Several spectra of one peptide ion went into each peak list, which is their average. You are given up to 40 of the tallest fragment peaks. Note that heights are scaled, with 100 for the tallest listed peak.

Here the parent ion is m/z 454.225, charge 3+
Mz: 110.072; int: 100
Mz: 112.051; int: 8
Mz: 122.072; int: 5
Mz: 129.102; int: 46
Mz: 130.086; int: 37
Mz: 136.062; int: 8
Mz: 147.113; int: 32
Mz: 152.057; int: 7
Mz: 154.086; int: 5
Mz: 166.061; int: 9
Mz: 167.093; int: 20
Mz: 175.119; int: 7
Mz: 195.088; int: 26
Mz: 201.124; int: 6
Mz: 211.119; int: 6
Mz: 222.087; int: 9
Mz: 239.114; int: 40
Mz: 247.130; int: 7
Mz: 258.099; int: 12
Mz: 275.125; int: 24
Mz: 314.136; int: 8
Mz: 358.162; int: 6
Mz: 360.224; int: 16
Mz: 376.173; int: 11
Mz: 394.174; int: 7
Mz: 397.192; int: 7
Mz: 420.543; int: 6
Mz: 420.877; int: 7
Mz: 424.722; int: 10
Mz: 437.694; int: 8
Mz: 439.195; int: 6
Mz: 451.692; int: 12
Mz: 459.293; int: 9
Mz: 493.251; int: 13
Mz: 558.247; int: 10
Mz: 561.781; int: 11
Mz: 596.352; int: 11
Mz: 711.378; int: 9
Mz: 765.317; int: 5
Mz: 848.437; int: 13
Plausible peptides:
  THHHHDHVGGVK - 0.99
PTMs: none
Formula: C58H85N23O16
Share of listed intensity explained: 74%
Bonds covered: 10 of 11
Order taken from the database: none
Annotation:
H immonium: 110.072
y1-H2O: 129.102
b2: 239.114
y1-NH3: 130.086
y1: 147.113
int. HH: 275.125
y4: 360.224
y9^2: 493.251
y8: 848.437
b7^2: 451.692
y6: 596.352
y10^2: 561.781
b3: 376.173
y8^2: 424.722
b10^2: 558.247
y5: 459.293
y7: 711.378
int. HH-CO: 247.130
y11^3 iso1: 420.877
y11^3: 420.543
b3-H2O: 358.162
a2: 211.119
b6: 765.317

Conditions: Organism(s): Escherichia coli. The data were collected using HCD fragmentation.